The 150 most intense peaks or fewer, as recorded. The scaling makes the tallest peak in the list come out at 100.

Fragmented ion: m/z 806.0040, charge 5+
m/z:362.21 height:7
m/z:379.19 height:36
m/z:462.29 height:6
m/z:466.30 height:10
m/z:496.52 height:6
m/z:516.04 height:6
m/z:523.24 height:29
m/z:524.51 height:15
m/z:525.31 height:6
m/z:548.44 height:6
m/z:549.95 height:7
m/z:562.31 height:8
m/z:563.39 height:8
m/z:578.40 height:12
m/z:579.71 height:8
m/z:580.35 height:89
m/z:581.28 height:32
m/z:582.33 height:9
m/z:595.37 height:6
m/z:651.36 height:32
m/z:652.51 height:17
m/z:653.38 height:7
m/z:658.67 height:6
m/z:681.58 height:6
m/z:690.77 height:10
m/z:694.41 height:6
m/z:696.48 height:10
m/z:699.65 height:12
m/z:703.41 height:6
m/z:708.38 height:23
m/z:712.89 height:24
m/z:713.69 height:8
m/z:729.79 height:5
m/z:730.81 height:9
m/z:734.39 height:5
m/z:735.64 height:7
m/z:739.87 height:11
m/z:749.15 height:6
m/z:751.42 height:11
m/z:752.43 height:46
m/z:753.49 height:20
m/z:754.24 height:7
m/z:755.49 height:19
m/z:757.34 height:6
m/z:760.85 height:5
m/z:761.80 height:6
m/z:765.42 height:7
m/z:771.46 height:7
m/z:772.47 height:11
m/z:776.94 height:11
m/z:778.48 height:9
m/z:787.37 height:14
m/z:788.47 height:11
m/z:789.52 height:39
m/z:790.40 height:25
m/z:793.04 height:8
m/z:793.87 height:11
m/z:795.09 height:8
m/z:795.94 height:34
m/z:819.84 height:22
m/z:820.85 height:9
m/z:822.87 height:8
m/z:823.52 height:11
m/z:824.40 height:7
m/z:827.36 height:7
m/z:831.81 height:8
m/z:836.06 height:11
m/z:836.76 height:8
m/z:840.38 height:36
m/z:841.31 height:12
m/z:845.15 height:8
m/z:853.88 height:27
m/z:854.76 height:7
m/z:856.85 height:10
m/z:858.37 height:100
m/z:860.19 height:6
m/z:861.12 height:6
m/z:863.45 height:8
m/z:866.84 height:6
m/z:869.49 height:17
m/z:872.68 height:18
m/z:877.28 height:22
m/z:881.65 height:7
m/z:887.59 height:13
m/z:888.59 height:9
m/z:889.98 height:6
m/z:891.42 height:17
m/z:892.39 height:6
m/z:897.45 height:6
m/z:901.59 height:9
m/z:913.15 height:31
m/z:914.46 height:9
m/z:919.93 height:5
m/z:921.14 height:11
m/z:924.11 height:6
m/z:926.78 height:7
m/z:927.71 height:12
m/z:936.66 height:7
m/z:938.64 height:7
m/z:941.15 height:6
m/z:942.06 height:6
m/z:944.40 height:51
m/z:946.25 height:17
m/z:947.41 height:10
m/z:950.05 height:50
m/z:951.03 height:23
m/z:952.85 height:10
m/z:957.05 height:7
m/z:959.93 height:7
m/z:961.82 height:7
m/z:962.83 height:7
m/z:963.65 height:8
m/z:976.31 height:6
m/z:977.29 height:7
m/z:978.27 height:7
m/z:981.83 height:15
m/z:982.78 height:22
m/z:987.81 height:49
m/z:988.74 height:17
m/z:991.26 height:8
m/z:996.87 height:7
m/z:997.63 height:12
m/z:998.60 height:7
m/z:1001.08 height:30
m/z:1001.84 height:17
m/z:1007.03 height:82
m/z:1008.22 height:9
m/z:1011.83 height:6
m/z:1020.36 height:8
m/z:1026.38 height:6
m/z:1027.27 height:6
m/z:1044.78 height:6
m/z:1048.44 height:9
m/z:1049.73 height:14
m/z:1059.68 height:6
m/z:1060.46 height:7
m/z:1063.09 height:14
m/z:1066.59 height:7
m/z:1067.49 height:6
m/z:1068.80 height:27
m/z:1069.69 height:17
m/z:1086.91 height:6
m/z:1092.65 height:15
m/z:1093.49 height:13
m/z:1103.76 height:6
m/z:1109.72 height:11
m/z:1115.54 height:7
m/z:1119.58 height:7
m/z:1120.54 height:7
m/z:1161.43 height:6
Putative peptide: QVSDGVAHIHASFNNTIVTITDRQGNALGWATAGGSGFR (90%)
Chemical formula: C174H269N55O56; Precursor error: -1.4 ppm; Bond coverage: 12 of 38; Neutral mass: 4024.984 Da
Matched peaks:
m/z 379.19: y3
m/z 466.30: y4
m/z 523.24: y5
m/z 562.31: y6-H2O
m/z 580.35: y6
m/z 581.28: y6 isotope
m/z 651.36: y7
m/z 652.51: y7 isotope
m/z 734.39: y8-H2O
m/z 752.43: y8
m/z 753.49: y8 isotope
m/z 789.52: b15 2+
m/z 823.52: y9
m/z 824.40: y9 isotope
m/z 946.25: b18 2+
m/z 950.05: b27 3+
m/z 987.81: b28 3+ or b19-H2O 2+
m/z 1066.59: y11
m/z 1067.49: y11 isotope
m/z 1068.80: y21 2+ or b30 3+
m/z 1115.54: b11

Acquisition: The protease here was trypsin. For these measurements the instrument was LTQ Orbitrap Elite and fragmentation was done by CID. Low-resolution MS/MS; allow 0.5 m/z on fragment masses.